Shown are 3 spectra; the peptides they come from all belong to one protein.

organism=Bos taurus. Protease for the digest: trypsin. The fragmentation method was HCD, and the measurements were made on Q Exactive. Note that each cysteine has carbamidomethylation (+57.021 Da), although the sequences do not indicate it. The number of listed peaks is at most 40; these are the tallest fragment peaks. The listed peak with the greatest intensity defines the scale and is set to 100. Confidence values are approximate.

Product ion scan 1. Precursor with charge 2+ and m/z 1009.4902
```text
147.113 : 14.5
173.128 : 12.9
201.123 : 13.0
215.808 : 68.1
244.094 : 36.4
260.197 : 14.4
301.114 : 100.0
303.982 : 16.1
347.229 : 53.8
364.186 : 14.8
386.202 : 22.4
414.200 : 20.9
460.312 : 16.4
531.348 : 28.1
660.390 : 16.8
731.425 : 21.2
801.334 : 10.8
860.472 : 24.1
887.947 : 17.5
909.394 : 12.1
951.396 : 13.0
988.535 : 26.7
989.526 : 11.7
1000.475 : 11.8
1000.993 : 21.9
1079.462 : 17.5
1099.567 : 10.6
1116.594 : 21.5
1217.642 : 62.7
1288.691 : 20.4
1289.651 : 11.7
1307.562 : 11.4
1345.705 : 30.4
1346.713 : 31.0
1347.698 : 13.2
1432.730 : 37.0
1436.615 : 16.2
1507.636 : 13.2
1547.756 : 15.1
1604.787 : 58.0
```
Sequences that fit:
1. DQGLGDSGATQQEAEALSLK - 0.99
Fragment annotation: b3 at 301.11 | y11 at 1217.64 | y16 at 1604.79 | y3 at 347.23 | y14 at 1432.73 | b2 at 244.09 | y13+i at 1346.71 | y13 at 1345.71 | y5 at 531.35 | y9 at 988.54 | y8 at 860.47 | a4 at 386.20 | precursor-17^2 at 1000.99 | y10 at 1116.59 | y7 at 731.43 | b4 at 414.20 | y12 at 1288.69 | y18^2 at 887.95 | y6 at 660.39 | y4 at 460.31 | y15 at 1547.76 | y1 at 147.11 | y2 at 260.20 | precursor-18^2 at 1000.48 | b9 at 801.33 | y10-17 at 1099.57
Looks chimeric with: TVYFAEEVQCEGSSFHK [z=2] - b2 at 201.12 | b3 at 364.19 | y8 at 951.40 | y9 at 1079.46 | y11 at 1307.56 | y12 at 1436.62

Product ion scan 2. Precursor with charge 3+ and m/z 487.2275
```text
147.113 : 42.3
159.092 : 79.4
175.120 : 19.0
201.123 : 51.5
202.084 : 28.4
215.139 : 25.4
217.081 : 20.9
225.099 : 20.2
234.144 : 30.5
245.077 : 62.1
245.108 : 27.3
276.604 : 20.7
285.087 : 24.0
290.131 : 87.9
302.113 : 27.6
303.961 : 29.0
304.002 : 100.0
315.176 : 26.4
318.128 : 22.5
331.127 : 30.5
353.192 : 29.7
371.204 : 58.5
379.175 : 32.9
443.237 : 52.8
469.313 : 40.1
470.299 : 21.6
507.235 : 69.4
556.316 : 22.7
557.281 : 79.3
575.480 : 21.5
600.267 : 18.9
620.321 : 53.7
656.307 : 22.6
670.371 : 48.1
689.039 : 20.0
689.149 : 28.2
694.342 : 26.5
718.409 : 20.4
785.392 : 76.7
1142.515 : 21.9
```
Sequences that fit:
1. MWDELDLWHSK - 0.99
Fragment annotation: a2 at 290.13 | W immonium at 159.09 | y4 at 557.28 | y6 at 785.39 | y3 at 371.20 | y5 at 670.37 | y1 at 147.11 | y2 at 234.14 | y3-18 at 353.19 | y10-17^2 at 656.31 | b2 at 318.13

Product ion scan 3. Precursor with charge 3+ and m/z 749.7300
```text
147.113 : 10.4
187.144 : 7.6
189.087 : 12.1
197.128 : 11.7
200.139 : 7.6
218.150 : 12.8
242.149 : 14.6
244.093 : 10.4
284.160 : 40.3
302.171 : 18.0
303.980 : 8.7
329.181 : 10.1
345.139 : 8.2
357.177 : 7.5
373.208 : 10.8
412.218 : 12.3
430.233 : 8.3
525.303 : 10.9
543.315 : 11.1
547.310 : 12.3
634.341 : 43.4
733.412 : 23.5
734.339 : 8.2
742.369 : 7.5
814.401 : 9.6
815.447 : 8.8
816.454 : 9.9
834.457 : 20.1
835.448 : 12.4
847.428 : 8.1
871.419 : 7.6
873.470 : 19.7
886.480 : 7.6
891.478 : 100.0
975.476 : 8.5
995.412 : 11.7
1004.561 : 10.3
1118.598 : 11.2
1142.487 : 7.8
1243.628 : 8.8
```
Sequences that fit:
1. STIAGIQDLTENLGTVSSLEAK - 0.99
Fragment annotation: y9 at 891.48 | y6 at 634.34 | b3-18 at 284.16 | y7 at 733.41 | y8 at 834.46 | y9-18 at 873.47 | b3 at 302.17 | int. IQ at 242.15 | y2 at 218.15 | b5-18 at 412.22 | y5 at 547.31 | b2 at 189.09 | y11 at 1118.60 | b6 at 543.32 | b6-18 at 525.30 | b4 at 373.21 | int. QD at 244.09 | y1 at 147.11 | y10 at 1004.56 | y3-18 at 329.18 | y8-18 at 816.45 | b12 at 1243.63 | b5 at 430.23 | int. TEN at 345.14 | y2-18 at 200.14 | int. IQD at 357.18

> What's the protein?
Nesprin-2 (SYNE2, F1MF78).